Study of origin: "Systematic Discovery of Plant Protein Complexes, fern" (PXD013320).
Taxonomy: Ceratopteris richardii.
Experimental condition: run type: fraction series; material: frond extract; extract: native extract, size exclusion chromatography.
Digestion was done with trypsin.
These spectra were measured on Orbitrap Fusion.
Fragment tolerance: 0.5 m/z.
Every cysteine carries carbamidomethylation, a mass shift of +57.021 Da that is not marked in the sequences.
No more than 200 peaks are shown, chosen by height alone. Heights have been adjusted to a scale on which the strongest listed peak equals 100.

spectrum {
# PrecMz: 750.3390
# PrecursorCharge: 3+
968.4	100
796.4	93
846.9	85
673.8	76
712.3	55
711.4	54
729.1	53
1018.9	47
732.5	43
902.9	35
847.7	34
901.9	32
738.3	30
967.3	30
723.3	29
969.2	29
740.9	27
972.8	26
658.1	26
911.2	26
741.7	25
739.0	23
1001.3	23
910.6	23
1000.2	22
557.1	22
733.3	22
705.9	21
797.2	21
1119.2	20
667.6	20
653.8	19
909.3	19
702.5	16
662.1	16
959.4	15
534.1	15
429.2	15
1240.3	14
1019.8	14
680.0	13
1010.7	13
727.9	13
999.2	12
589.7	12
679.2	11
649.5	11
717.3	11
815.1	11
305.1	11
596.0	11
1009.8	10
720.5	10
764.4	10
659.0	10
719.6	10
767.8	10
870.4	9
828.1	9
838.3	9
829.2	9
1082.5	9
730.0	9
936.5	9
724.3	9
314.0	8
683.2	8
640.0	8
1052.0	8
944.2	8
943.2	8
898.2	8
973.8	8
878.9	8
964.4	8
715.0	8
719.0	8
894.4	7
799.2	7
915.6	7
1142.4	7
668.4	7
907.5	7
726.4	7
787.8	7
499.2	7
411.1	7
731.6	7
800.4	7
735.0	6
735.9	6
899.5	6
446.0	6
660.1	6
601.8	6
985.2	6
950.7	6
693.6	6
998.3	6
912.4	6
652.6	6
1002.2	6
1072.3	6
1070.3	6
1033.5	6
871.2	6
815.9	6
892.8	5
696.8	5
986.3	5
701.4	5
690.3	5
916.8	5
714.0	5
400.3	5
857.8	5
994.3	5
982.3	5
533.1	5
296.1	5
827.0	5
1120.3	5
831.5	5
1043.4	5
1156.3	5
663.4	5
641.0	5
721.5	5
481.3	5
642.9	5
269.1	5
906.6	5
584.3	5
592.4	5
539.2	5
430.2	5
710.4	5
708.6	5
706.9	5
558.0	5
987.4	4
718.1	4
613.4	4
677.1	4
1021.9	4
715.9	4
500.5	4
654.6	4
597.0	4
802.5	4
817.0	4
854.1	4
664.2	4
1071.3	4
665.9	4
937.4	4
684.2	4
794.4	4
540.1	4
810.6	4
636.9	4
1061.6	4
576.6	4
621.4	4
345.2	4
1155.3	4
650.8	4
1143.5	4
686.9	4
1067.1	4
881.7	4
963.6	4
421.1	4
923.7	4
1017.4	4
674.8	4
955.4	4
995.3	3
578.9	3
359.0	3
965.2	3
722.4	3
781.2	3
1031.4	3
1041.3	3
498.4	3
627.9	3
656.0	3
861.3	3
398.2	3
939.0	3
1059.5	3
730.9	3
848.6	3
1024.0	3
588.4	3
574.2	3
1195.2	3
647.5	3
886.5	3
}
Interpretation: DPTDQTGIDNFM[+15.9949]VHELDGTK (confident)
Elemental formula: C94H145N25O37S | Calculated monoisotopic mass: 2247.9954 Da | Error: -0.1 ppm | Protein match: phosphopyruvate hydratase (KP509_31G055000, A0A8T2QYW8) | Order taken from the database: N10-D17, G18-T19
Explained peaks: y3 = 305.1, b3 = 314.0, b4 = 429.2, b4 iso1 = 430.2, b5 = 557.1, b5 iso1 = 558.0, y11++ = 653.8, b6 = 658.1, b6 iso1 = 659.0, y12++ = 711.4, y19+++ = 712.3, y13++ = 767.8, y14++ = 796.4, y15++ = 846.9, y16++ = 911.2, y17++ = 968.4, b17++ = 972.8, y18++ = 1018.9, b19++ = 1052.0